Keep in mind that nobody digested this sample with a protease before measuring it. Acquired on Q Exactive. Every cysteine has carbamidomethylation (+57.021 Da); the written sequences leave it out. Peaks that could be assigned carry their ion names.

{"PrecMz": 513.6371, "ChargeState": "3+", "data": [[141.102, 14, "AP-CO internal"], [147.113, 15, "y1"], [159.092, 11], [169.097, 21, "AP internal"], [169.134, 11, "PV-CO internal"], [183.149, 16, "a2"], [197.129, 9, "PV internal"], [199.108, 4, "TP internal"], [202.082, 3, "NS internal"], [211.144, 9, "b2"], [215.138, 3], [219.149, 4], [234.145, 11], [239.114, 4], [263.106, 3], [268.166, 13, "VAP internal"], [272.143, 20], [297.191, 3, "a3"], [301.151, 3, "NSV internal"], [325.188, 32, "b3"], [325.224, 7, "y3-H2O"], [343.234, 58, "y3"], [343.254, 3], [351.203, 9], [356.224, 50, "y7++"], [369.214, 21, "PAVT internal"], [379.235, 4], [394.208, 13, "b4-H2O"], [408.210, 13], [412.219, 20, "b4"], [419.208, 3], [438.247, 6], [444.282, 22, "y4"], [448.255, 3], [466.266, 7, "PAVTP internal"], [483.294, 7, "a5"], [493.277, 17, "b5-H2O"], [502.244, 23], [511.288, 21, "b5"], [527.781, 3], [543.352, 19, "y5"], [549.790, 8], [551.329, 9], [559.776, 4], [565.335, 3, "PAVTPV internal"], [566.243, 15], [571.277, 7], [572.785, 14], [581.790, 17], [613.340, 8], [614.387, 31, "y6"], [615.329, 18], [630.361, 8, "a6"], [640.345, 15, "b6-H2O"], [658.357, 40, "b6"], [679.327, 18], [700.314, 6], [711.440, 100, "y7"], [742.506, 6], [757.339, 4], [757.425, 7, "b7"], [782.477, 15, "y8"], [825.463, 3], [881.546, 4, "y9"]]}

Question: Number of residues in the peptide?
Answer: Residues: 15.

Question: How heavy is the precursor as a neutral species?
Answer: The expression (m/z − 1.00728) × 3 evaluates to 1537.889 Da.

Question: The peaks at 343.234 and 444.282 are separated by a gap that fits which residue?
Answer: The match is threonine (T): gap 101.048, residue mass 101.048.

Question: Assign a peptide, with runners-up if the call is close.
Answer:
#1 PLNSVFVAPAVTPVK	secure